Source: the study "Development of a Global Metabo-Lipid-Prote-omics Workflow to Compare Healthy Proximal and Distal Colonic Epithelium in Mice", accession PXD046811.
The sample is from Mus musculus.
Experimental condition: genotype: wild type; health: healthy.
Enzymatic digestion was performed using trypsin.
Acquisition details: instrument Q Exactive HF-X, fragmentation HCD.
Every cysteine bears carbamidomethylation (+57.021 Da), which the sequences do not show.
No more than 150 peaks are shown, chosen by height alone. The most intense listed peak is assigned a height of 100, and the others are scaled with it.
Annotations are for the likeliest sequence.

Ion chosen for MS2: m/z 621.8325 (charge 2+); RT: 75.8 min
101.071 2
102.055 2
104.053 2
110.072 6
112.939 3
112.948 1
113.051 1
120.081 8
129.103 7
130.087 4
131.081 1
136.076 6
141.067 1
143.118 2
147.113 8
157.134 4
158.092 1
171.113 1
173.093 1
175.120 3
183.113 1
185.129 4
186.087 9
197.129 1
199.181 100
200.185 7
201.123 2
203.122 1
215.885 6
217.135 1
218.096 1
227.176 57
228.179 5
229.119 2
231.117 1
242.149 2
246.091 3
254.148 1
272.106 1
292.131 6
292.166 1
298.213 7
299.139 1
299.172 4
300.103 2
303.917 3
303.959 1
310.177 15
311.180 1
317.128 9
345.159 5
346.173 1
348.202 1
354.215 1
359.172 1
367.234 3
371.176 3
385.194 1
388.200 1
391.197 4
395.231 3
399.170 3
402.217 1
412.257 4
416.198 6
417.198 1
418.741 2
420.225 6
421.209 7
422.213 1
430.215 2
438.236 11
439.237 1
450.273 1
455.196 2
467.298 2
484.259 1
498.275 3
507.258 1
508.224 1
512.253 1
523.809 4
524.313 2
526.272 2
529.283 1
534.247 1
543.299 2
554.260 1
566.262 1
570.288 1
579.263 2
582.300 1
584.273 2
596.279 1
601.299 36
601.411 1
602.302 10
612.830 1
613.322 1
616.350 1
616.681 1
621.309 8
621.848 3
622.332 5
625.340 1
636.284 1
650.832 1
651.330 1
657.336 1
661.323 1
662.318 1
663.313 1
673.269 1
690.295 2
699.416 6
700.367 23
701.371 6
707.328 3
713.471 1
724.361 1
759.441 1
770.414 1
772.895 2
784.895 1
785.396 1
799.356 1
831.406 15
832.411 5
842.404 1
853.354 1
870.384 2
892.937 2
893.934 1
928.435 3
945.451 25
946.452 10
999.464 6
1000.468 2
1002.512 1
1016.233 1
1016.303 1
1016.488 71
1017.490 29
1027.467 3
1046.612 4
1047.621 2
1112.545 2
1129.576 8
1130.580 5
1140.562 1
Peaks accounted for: Imm-Q = 101.07; Imm-M = 104.05; y1-H2O = 129.10; y1-NH3 = 130.09; Imm-Y = 136.08; y1 = 147.11; int(LA-CO) = 157.13; int(AN-CO) = 158.09; int(LA) = 185.13; int(AN) = 186.09; a2 = 199.18; a2 13C = 200.19; int(MV-CO) = 203.12; int(NM-CO) = 218.10; b2 = 227.18; b2 13C = 228.18; int(MV) = 231.12; int(NM) = 246.09; int(YQ) = 292.13; y2-H2O = 292.17; b3 = 298.21; int(LAN) = 299.17; y2 = 310.18; y2 13C = 311.18; int(ANM) = 317.13; int(NMV) = 345.16; int(VYQ) = 391.20; b4-NH3 = 395.23; b4 = 412.26; int(ANMV) = 416.20; int(ANMV) 13C = 417.20; y3-H2O = 420.23; y3-NH3 = 421.21; y3-NH3 13C = 422.21; int(LANM) = 430.22; y3 = 438.24; y3 13C = 439.24; int(YQY) = 455.20; int(NMVY) = 508.22; b5-NH3 = 526.27; b5 = 543.30; int(VYQY) = 554.26; y4-NH3 = 584.27; y4 = 601.30; y4 13C = 602.30; p-H2O++ = 612.83; p-NH3++ = 613.32; b6-NH3 = 625.34; y5 = 700.37; y5 13C = 701.37; y6 = 831.41; y6 13C = 832.41; y7 = 945.45; y7 13C = 946.45; y8-NH3 = 999.46; y8-NH3 13C = 1000.47; y8 = 1016.49; y8 13C = 1017.49; y9-NH3 = 1112.55; y9 = 1129.58; y9 13C = 1130.58
Suggested sequence: LLANMVYQYK
Est. probability: 99%
Other contenders: none close
Chemical formula: C58H91N13O15S; Calculated mass: 1241.6478 Da; Precursor error: +2.1 ppm; Bond coverage: 9 of 9; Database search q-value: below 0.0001; Taxon: Mus musculus